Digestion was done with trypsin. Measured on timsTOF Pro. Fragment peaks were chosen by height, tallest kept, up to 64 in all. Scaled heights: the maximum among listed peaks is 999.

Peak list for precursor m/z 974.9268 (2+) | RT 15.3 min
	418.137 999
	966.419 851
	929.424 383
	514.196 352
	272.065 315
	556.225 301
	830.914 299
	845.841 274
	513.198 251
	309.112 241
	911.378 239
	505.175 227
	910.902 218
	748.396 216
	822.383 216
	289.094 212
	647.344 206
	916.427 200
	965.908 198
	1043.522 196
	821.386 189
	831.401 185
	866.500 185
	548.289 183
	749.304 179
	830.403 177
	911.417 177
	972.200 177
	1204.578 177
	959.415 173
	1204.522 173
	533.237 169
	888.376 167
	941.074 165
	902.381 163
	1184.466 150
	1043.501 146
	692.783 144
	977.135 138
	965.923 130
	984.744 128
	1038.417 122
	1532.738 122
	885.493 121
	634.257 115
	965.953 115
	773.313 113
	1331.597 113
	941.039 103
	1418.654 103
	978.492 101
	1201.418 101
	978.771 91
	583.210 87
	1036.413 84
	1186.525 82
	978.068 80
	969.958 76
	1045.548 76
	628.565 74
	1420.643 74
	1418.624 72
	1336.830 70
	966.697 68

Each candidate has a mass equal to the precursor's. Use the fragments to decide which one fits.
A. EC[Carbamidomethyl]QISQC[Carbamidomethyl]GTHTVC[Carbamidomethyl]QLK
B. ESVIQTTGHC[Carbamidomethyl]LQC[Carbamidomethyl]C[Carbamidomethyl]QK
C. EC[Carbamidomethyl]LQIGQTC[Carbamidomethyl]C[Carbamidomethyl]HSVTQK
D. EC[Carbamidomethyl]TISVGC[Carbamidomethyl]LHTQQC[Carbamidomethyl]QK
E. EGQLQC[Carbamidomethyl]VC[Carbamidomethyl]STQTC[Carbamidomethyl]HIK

Best fit: A
Number of matched b and y ions: 8 for A, 0 for B, 2 for C, 2 for D and 0 for E.

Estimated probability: 99%
Fragment ions:
272.065 b2-H2O
418.137 b3
514.196 b4-NH3
548.289 y4
647.344 y5
692.783 b12-NH3 2+
748.396 y6
821.386 y14-H2O 2+
830.403 y14 2+
965.923 p-H2O 2+
966.419 p-NH3 2+
1043.522 y9
1184.466 b10-NH3
1186.525 y10-NH3
1331.597 y11
1418.654 y12